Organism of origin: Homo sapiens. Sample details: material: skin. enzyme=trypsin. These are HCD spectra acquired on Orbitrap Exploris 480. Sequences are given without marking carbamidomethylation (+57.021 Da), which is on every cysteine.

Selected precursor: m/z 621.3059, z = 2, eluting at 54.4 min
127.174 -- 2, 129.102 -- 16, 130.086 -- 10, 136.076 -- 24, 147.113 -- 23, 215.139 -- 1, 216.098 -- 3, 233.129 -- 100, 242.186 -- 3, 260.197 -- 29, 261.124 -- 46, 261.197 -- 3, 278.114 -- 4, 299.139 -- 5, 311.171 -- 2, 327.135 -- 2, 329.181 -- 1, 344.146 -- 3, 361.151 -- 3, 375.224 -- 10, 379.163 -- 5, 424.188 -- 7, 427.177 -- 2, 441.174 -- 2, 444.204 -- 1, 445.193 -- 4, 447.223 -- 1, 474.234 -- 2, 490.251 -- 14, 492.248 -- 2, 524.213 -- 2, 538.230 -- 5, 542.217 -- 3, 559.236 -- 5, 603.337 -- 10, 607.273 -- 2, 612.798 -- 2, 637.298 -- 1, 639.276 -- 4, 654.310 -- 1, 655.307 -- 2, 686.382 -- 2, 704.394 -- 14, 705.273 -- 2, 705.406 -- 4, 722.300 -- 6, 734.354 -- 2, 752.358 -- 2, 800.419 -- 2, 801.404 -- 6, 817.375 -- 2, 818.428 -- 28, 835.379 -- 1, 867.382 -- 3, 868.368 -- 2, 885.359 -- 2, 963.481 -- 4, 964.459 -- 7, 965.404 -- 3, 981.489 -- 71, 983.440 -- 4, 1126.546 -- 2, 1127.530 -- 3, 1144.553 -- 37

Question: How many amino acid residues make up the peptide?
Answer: Length: 10 residues.

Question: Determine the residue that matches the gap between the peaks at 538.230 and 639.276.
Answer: The residue matching the gap of 101.046 is threonine (T), residue mass 101.048.

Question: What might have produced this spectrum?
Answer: {"PYYNTIDDLK": "high"}

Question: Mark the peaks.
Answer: 129.102 y1-18, 130.086 y1-17, 136.076 immonium Y, 147.113 y1, 215.139 int. TI, 216.098 int. NT, 233.129 a2, 242.186 y2-18, 260.197 y2, 261.124 b2, 278.114 int. YN, 299.139 int. YY-28, 311.171 int. NTI-18, 327.135 int. YY, 329.181 int. NTI, 344.146 int. IDD, 361.151 int. YNT-18, 375.224 y3, 379.163 int. YNT, 424.188 b3, 441.174 int. YYN, 445.193 int. TIDD, 490.251 y4, 492.248 int. YNTI, 538.230 b4, 603.337 y5, 612.798 prec-17^2, 639.276 b5, 734.354 b6-18, 752.358 b6, 800.419 y7-18, 801.404 y7-17, 818.428 y7, 867.382 b7, 963.481 y8-18, 964.459 y8-17, 981.489 y8, 1126.546 y9-18, 1127.530 y9-17, 1144.553 y9

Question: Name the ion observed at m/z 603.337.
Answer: The annotation at m/z 603.337 is y5, which stands for the last 5 residues (IDDLK), charge 1+.

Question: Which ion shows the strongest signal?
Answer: m/z 233.129 is assigned as a2, that is, the first 2 residues (PY), charge 1+, minus CO.

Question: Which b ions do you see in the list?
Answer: b2, b3, b4, b5, b6 and b7.